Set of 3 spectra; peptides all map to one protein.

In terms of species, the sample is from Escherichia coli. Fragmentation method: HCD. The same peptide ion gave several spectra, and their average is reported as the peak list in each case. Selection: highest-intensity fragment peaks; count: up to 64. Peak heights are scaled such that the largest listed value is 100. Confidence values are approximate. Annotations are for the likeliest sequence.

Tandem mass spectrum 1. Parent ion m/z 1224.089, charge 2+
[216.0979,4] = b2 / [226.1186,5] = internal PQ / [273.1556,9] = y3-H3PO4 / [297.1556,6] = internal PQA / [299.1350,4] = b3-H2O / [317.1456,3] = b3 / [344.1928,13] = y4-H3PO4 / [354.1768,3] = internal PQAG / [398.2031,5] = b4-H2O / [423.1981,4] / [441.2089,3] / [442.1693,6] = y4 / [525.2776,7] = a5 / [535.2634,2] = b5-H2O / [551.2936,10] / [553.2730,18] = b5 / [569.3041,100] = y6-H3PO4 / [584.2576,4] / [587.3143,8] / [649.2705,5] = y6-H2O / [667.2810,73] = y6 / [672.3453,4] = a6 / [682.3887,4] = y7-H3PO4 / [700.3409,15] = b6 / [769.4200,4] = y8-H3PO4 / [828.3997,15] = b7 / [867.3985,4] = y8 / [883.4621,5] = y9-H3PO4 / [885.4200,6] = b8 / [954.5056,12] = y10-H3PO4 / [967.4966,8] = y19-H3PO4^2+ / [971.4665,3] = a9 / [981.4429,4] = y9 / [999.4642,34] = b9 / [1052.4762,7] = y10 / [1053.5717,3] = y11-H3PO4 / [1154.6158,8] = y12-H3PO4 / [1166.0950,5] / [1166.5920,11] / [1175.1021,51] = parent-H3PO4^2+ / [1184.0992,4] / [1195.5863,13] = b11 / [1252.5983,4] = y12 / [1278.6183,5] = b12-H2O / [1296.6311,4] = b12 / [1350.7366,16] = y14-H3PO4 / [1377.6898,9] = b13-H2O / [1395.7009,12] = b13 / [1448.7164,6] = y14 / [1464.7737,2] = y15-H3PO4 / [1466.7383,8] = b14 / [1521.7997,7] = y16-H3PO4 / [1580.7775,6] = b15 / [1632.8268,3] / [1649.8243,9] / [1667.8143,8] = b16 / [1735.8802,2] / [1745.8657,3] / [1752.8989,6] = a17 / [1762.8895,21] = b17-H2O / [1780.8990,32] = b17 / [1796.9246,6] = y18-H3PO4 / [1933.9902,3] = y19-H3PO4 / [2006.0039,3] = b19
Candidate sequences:
1. SQTVHFQGNPVTVANSIPQAGS(ph)K [very strong]

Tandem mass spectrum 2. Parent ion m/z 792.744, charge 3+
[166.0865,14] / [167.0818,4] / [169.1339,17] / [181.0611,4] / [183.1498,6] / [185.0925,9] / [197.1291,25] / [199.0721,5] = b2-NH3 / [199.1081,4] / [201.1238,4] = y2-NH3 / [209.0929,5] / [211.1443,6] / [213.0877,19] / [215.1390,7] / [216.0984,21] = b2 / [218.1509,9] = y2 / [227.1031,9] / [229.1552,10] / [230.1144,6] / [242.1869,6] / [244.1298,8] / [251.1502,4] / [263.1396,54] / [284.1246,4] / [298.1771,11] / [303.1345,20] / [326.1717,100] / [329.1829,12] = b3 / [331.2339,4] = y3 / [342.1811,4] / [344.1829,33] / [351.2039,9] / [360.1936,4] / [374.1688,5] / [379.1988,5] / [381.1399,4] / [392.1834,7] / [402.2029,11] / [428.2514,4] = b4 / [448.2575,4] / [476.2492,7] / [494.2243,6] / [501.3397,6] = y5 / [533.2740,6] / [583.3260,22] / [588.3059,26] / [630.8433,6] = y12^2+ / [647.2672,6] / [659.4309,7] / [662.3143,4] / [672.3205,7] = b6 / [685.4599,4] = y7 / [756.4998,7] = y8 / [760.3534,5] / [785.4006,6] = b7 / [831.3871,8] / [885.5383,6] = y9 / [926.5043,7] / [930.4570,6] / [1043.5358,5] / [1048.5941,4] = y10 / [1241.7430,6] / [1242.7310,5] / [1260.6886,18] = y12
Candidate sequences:
1. SQLVDEITTEPDYEAALAVLKA [very strong]

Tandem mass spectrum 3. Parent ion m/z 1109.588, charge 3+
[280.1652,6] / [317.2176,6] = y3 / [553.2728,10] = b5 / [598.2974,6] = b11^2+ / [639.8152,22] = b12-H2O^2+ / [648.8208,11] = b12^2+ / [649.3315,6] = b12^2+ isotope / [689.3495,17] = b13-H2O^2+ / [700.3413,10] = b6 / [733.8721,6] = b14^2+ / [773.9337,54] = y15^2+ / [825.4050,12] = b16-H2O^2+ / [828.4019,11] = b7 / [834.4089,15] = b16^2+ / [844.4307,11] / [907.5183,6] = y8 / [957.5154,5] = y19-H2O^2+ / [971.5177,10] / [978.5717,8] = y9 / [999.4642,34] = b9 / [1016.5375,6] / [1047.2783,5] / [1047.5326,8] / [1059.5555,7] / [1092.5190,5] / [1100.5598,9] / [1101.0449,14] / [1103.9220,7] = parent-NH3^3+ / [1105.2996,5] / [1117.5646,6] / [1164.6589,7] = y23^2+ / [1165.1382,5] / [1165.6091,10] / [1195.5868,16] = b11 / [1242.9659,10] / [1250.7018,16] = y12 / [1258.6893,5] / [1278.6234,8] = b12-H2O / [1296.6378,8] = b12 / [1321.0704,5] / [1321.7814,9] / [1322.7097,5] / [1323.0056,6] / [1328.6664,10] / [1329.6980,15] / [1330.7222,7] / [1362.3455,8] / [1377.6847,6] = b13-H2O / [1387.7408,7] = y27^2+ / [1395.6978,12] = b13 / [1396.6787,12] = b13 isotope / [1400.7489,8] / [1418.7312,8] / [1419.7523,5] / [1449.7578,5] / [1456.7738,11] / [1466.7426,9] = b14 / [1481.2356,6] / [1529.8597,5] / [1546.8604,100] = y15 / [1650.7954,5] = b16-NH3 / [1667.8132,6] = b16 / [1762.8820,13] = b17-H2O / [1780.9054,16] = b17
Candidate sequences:
1. SQTVHFQGNPVTVANSIPQAGSKAQTFTLVAK [very strong]

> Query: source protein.
Thiol peroxidase (tpx, P0A862).

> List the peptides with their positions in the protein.
SQTVHFQGNPVTVANSIPQAGSK (2-24), SQTVHFQGNPVTVANSIPQAGSKAQTFTLVAK (2-33), SQLVDEITTEPDYEAALAVLKA (147-168).

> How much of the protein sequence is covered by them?
The sequence coverage is 54 of 168 residues, equal to 32%.